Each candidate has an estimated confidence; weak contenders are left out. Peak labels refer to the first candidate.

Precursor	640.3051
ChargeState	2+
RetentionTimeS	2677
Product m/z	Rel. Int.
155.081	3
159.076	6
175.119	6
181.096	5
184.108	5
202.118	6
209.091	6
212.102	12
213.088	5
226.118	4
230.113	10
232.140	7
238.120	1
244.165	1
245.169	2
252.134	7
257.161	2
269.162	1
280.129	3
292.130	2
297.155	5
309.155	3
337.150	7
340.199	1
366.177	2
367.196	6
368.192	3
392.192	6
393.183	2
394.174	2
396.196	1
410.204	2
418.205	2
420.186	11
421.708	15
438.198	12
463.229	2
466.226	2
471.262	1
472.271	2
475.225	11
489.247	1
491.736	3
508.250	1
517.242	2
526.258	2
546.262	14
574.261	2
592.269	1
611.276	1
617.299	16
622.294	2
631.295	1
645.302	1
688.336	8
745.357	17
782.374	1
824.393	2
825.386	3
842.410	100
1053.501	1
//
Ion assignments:
mz,ion
175.119,y1 +R
232.140,y2 +G
418.205,y4 +GE
475.225,y5 +G
546.262,y6 +A
617.299,y7 +A
309.155,y7^2
688.336,y8 +A
745.357,y9 +G
842.410,y10 +P
421.708,y10^2
209.091,b2 +[Gln->pyro-Glu]-QP
280.129,b3 +A
337.150,b4 +G
438.198,b5 +T
592.269,b7 +PG
824.393,y10-H2O
825.386,y10-NH3
463.229,y11-H2O^2
491.736,y12-H2O^2
1053.501,y13-H2O
420.186,b5-H2O
517.242,b6-H2O
574.261,b7-H2O
645.302,b8-H2O
181.096,a2
252.134,a3
410.204,a5
631.295,p-H2O^2
155.081,int(PG)
159.076,int(GT)
212.102,int(AGT-H2O)
226.118,int(PAG)
230.113,int(AGT)
297.155,int(PGAA)
368.192,int(PGAAA)
Best hit: [Gln->pyro-Glu]-QPAGTPGAAAGGEGR (secure)
Formula: C52H82N18O20; Theoretical neutral mass: 1278.5953 Da; Mass error: +0.3 ppm; Intensity explained: 84%; Backbone bonds with an ion: 12 of 14; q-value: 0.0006; Taxon: Chlamydomonas reinhardtii

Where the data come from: The origin of the sample is Chlamydomonas reinhardtii. The study maps in vivo protease substrates of the two metacaspases (type I and type II) of the green alga Chlamydomonas reinhardtii under standard conditions and salt stress. Wild type and each metacaspase mutant were differentially labelled at protein N-termini, mixed 1:1, and N-terminal peptides enriched, giving four mixed samples (two mutants by two conditions). Sample details: material: cells; extract: N-terminal peptides enriched by strong cation exchange; mix: wild type (light label) and metacaspase mutant (heavy label). Proteins were digested with trypsin. Instrument used: Q Exactive HF. Fragmentation used: HCD.